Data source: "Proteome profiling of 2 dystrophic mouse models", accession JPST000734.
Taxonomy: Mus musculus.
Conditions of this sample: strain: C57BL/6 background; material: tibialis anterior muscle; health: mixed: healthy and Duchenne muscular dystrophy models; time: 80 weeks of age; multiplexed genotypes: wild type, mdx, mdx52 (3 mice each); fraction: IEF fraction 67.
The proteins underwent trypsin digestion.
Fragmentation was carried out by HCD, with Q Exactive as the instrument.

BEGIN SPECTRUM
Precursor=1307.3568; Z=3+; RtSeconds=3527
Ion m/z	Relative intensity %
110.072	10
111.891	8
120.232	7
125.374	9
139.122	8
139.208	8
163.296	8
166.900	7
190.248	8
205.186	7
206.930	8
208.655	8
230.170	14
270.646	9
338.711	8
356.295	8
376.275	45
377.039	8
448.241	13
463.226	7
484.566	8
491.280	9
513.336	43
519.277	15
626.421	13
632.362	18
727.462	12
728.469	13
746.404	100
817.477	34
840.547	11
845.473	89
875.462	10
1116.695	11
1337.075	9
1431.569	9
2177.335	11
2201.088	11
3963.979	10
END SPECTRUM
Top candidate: (tmt)-W(diox)ALGGVPLQC(cam)NEM(ox)NDITVEQGTLYLLTLHK(tmt)
Certainty: less likely
Other possibilities: (tmt)-W(diox)ALGGVP(ox)LQC(cam)NEMNDITVEQGTLYLLTLHK(tmt) (less likely)
Observed mass: 3919.049 Da
Assignments (first sequence): immonium H (110.07) | intact tag (230.17) | y1+ (376.28) | b1+ (448.24) | a2+ (491.28) | y2+ (513.34) | b2+ (519.28) | y3+ (626.42) | b3+ (632.36) | y4+ (727.46) | b5+ (746.40) | a6+ (817.48) | y5+ (840.55) | b6+ (845.47) | y7+ (1116.70)